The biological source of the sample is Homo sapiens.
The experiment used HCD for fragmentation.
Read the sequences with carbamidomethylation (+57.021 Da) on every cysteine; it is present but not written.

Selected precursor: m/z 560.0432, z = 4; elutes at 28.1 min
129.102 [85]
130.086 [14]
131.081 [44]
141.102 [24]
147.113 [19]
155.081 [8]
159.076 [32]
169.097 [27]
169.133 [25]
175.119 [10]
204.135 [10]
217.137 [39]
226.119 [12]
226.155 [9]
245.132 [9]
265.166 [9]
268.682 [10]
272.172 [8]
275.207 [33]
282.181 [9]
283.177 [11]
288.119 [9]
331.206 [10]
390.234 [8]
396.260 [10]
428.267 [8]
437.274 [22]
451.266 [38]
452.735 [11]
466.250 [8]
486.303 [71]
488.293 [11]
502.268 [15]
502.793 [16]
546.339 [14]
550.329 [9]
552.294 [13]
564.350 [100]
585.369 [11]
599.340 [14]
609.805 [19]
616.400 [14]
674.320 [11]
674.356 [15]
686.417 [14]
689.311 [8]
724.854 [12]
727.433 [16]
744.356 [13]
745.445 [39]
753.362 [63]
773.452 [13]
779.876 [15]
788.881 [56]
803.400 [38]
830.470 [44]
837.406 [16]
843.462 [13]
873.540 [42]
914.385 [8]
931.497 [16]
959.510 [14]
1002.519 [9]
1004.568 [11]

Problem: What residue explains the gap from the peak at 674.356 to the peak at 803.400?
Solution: The residue matching the gap of 129.044 is glutamate (E), residue mass 129.043.

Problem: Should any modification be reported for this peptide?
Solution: No.

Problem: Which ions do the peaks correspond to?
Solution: y1 +K = 147.113 | y4 +ANR = 488.293 | y6 +DA = 674.356 | y7 +E = 803.400 | y8 +K = 931.497 | y8 2+ = 466.250 | y10 2+ +TA = 552.294 | y11 2+ +D = 609.805 | y12 2+ +E = 674.320 | y13 2+ +T = 724.854 | y14 2+ +G = 753.362 | y15 2+ +A = 788.881 | y16 2+ +P = 837.406 | b2 +GP = 155.081 | b3 +K = 283.177 | b5 +PA = 451.266 | b6 +L = 564.350 | b7 2+ +P = 331.206 | y1-H2O = 129.102 | y1-NH3 = 130.086 | y14-H2O 2+ = 744.356 | y15-H2O 2+ = 779.876 | b3-H2O = 265.166 | b6-H2O = 546.339 | internal PAG = 226.119 | internal PAL = 282.181 | internal GTE = 288.119

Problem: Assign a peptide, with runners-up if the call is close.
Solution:
- GPKPALPAGTEDTAKEDAANRK (confident)

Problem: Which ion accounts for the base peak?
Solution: Assignment for m/z 564.350: b6, i.e. the first 6 residues (GPKPAL), charge 1+.

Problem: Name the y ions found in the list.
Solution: y1, y4, y6, y7, y8, y10, y11, y12, y13, y14, y15 and y16.